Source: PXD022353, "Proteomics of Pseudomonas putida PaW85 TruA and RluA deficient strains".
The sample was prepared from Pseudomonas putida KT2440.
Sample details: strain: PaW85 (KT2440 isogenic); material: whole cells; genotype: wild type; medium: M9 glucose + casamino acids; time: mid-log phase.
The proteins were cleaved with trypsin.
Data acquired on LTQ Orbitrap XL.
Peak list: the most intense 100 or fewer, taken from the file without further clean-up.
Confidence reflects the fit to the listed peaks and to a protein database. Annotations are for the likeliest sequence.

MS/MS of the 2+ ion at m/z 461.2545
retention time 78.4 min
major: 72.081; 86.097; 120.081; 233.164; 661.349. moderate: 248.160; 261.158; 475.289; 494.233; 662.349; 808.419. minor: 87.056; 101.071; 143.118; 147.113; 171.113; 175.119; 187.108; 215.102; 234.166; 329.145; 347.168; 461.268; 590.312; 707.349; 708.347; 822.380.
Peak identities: 147.11 [y1] | 248.16 [y2] | 475.29 [y5] | 590.31 [y6] | 661.35 [y7] | 808.42 [y8] | 261.16 [b2] | 233.16 [a2] | 72.08 [imm V] | 86.10 [imm L/I] | 120.08 [imm F] | 234.17 [a2 isotope] | 662.35 [y7 isotope]
First choice: LFADAGVTK (99%)
Elemental formula: C42H68N10O13; Precursor mass error: -2.5 ppm; Share of listed intensity explained: 84%; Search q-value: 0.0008; Measured neutral mass: 920.494 Da